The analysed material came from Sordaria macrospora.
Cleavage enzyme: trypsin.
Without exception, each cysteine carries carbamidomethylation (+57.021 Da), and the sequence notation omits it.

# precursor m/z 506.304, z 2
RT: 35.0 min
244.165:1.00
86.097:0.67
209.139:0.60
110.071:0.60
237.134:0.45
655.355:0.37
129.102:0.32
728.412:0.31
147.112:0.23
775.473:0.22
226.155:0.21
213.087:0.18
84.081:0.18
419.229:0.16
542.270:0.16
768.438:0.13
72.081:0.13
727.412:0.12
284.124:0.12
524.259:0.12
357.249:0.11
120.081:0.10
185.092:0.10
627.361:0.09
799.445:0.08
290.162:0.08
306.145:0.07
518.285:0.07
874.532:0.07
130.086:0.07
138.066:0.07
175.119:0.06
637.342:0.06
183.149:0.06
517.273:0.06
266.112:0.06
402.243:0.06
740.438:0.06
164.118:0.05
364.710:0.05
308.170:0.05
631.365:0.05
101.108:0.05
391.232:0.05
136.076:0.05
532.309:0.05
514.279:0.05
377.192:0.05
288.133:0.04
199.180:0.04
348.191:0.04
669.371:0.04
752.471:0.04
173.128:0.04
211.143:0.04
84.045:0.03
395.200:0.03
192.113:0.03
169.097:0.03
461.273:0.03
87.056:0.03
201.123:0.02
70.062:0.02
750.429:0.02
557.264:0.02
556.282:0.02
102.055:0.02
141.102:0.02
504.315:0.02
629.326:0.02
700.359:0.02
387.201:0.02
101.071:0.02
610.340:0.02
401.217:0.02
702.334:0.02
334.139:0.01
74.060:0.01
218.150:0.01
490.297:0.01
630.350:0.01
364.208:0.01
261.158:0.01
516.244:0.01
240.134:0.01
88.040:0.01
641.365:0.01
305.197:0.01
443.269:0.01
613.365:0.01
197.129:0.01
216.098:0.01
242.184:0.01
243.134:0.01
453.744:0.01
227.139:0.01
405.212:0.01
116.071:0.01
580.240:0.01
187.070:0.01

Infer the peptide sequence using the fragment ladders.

The 2+ precursor ion, m/z 506.304, has neutral mass 1010.593 Da.

Starting from water plus a proton (19.018), the y series reads from the C-terminus:
y1 147.112: +128.094 = K
y2 244.165: +97.053 = P
y3 357.249: +113.084 = L/I
y(n) 775.473: +418.224 = an unresolved gap
y(n) 874.532: +99.059 = V
Difference between MH+ and the last y ion: 137.07 = H

b ions, from the N-terminus, starting at a proton (1.007):
b2 237.134: +236.127 = maybe H + V; order not shown
b3 308.170: +71.036 = A
b4 395.200: +87.030 = S
b5 542.270: +147.070 = F
b6 655.355: +113.085 = L/I
b7 768.438: +113.083 = L/I
Delta (MH+ - H2O - last b): 225.15 = maybe K + P; order not shown

Peptide match HVASFILPK; calc. mass 1010.591 Da. These steps cannot tell L from I.

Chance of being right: 99%
Fragment annotation: y1 147.112, y2 244.165, y3 357.249, y7 775.473, y8 874.532, b2 237.134, b3 308.170, b4 395.200, b5 542.270, b6 655.355, b7 768.438, y1-H2O 129.102, y1-NH3 130.086, y2-H2O 226.155, y2-NH3 227.139, b3-H2O 290.162, b4-H2O 377.192, b5-H2O 524.259, b6-H2O 637.342, b7-H2O 750.429, a2 209.139, a5 514.279, a6 627.361, a7 740.438, internal LP-CO 183.149, internal LP 211.143, internal FI 261.158, internal ASF-H2O 288.133, internal ASF 306.145, internal SFI 348.191, internal VASF 405.212, internal ASFI 419.229, internal SFIL 461.273, imm. V 72.081, imm. K-NH3 84.081, imm. L/I 86.097, imm. K 101.108, imm. H 110.071, imm. F 120.081